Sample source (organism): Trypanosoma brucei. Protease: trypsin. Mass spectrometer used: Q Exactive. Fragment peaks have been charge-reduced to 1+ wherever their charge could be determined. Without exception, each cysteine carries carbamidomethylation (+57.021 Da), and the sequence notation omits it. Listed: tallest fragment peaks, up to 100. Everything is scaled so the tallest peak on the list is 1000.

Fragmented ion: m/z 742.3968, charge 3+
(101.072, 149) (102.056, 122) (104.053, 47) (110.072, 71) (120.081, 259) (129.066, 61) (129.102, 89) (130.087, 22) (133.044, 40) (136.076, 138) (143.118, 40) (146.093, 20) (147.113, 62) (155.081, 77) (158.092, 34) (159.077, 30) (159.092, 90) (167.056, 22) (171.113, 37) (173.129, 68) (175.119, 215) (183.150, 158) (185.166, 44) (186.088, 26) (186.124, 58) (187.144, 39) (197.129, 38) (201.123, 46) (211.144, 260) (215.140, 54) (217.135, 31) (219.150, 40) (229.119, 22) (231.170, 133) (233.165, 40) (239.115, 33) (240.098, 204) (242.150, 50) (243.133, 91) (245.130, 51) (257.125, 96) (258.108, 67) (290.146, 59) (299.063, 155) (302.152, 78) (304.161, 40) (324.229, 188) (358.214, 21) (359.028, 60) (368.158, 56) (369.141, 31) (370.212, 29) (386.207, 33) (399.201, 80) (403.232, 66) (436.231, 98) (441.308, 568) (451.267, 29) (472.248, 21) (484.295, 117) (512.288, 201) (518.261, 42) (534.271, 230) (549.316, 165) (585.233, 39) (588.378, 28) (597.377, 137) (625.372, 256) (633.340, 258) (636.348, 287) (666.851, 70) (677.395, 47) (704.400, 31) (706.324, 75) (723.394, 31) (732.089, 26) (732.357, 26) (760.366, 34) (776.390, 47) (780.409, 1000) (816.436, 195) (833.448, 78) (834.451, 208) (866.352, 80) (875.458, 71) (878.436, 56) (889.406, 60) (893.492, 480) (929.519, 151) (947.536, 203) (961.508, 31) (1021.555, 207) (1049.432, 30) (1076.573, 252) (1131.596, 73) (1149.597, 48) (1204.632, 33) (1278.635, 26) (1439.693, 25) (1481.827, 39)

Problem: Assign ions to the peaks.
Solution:
* 780.41 = y6
* 893.49 = y7
* 636.35 = b6
* 120.08 = immonium F
* 633.34 = y5
* 1076.57 = b10
* 534.27 = y4
* 175.12 = y1
* 834.45 = b8
* 1021.56 = y8
* 240.10 = internal EQ-18
* 947.54 = b9
* 816.44 = b8-18
* 549.32 = b5
* 929.52 = b9-18
* 101.07 = immonium Q
* 102.06 = immonium E
* 436.23 = b4
* 257.13 = internal QQ
* 243.13 = internal IE
* 1131.60 = y9-18
* 110.07 = immonium H
* 666.85 = b12(2+)
* 173.13 = internal LS-28
* 258.11 = internal EQ
* 403.23 = y3
* 215.14 = internal TI
* 242.15 = internal QI
* 1149.60 = y9
* 104.05 = immonium M
* 201.12 = internal LS
* 304.16 = y2
* 187.14 = internal TI-28
* 197.13 = internal TI-18
* 158.09 = a2
* 1204.63 = b11
* 386.21 = y3-17
* 723.39 = b13(2+)
* 961.51 = b17(2+)
* 370.21 = internal QQI
* 451.27 = internal LHLS
* 186.09 = b2
* 229.12 = internal VE

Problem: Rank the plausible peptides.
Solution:
1. NALHLSPTIEQQIFVMVER: 99%

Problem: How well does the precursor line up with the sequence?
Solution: Theoretical m/z 742.3964; mass error +0.5 ppm.

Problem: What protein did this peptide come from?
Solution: adenylate cyclase (Tb08.6H23.130, Q57U57), residues 611 to 629 (shared; other genes: 1).

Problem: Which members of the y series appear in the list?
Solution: y1, y2, y3, y4, y5, y6, y7, y8 and y9.